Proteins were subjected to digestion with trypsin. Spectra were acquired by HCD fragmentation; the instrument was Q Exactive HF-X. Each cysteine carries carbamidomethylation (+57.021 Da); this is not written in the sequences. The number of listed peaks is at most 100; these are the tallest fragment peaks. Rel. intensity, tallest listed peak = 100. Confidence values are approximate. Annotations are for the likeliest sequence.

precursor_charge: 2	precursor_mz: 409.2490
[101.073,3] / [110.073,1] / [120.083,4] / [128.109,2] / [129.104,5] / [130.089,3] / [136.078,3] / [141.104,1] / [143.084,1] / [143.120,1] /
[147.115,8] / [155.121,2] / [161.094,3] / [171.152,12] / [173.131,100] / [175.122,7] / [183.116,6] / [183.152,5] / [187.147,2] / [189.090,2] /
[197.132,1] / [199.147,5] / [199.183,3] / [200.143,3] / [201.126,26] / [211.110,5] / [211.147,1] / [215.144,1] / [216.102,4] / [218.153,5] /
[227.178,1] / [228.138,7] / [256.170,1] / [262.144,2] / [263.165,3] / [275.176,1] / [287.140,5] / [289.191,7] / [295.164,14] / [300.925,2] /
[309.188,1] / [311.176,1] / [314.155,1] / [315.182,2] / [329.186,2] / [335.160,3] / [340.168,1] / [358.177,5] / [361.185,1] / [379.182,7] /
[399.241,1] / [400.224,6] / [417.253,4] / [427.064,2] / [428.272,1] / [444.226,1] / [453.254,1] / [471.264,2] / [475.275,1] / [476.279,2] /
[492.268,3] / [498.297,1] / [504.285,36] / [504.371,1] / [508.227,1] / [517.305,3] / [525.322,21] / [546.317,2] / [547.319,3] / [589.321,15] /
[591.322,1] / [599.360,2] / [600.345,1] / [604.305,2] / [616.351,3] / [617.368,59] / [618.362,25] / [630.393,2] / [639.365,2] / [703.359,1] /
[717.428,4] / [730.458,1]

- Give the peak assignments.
  101.07 is imm(Q); 129.10 is y1-18; 130.09 is y1-17; 143.08 is int(AA); 147.12 is y1; 173.13 is a2; 183.12 is b2-18; 199.18 is int(LI-28); 200.14 is y2-18; 201.13 is b2; 216.10 is int(SQ); 218.15 is y2; 227.18 is int(LI); 287.14 is int(SQA); 289.19 is y3; 309.19 is y6^2; 311.18 is int(ISQ-18); 329.19 is int(ISQ); 358.18 is int(SQAA); 399.24 is y4-18; 400.22 is y4-17; 417.25 is y4; 504.29 is y5; 599.36 is y6-18; 600.35 is b6; 617.37 is y6; 730.46 is y7

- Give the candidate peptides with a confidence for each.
  SLISQAAK
Assignment confidence: 99%

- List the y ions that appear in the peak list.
  y1, y2, y3, y4, y5, y6 and y7.

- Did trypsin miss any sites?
  No, none.

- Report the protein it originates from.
  ATP-dependent helicase (CNY62_12670, A0A291C135, Brochothrix thermosphacta), residues 724 to 731; number of other genes with the same peptide: 1.